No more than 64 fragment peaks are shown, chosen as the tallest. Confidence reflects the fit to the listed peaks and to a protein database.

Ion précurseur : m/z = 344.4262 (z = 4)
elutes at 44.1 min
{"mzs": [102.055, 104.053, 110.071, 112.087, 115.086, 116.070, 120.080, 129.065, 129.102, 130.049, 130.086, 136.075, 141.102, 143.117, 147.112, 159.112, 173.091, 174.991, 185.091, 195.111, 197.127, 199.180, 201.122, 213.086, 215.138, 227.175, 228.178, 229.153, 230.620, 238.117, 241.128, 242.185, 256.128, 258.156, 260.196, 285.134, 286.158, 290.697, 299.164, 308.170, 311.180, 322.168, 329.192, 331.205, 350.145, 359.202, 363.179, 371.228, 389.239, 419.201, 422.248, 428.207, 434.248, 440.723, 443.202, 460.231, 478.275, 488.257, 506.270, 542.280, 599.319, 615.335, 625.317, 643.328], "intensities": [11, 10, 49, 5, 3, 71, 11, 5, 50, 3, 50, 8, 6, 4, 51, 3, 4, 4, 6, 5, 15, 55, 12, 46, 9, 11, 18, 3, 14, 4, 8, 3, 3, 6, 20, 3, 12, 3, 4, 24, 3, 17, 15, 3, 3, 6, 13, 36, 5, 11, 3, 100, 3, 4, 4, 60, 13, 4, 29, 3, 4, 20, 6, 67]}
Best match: TRTFHPDMEIK (very strong, 99%)
Mods: none; Formula: C60H95N17O18S; Error: -0.3 ppm; Bonds covered: 8 of 10; Species: Bacillus subtilis; Stretches of unproven order: T1-R2, P6-D7
Explained peaks:
ion	m/z
immonium E	102.055
immonium M	104.053
immonium H	110.071
immonium R-NH3	112.087
immonium F	120.080
y1-H2O+	129.102
y1-NH3+	130.086
y1+	147.112
int PD-CO	185.091
int PD	213.086
b2-NH3+	241.128
y2-H2O+	242.185
b2+	258.156
y2+	260.196
int FH	285.134
b5++	322.168
a3+	331.205
int HPD	350.145
b3+	359.202
y3-H2O+	371.228
y3+	389.239
b7-H2O++	419.201
b7++	428.207
a4+	478.275
b4-H2O+	488.257
b4+	506.270
int RTFH	542.280
a5+	615.335
b5-H2O+	625.317
b5+	643.328

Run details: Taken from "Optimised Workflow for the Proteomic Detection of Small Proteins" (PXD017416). The sample was prepared from Bacillus subtilis subsp. subtilis str. 168. Conditions of this sample: strain: 168 trp+; material: cells (intracellular proteins); extract: Lys-C digest; method: Q Exactive, HCD. Fragmented using HCD.